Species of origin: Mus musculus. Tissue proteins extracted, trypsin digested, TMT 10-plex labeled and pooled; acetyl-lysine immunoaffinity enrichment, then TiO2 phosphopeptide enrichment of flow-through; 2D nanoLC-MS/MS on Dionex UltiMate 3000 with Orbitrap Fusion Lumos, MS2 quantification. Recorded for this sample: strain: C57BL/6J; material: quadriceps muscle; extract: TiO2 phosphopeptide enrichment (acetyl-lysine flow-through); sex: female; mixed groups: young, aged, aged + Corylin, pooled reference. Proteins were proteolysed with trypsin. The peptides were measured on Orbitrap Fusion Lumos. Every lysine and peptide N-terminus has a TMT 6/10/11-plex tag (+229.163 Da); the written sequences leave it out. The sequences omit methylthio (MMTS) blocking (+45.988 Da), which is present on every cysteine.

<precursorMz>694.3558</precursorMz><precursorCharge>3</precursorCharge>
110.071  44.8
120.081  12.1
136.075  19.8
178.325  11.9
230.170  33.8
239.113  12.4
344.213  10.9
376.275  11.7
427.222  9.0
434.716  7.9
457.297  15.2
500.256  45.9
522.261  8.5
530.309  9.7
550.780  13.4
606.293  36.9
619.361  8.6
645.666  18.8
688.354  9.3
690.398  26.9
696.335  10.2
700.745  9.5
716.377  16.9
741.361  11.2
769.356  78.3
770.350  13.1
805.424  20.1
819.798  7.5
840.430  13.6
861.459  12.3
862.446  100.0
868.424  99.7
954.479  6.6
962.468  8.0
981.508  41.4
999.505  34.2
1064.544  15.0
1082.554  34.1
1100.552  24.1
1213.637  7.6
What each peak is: y3 at 619.361 | y4 at 690.398 | y5 at 805.424 | y6 at 862.446 | y7 at 999.505 | y7++ at 500.256 | y8 at 1100.552 | y8++ at 550.780 | y9 at 1213.637 | b1 at 344.213 | b2 at 457.297 | b3 at 606.293 | b4 at 769.356 | b5 at 868.424 | b6 at 981.508 | b7 at 1082.554 | b10++ at 696.335 | b7-H2O at 1064.544 | a4 at 741.361 | a5 at 840.430 | p-H2O+++ at 688.354 | int(TH) at 239.113 | Imm-H at 110.071 | Imm-Y at 136.075 | tag ion at 230.170
Peptide candidates:
#1 NICYVITHGDAKDQ (very high)
Formula: C84[13C]8H147N21[15N]2O27S2
Precursor mass error: -1.5 ppm
Matched intensity: 82%
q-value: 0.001
Observed mass: 2080.046 Da
Specificity: one end was not made by the enzyme
Residues whose order the peaks leave open: K12-Q14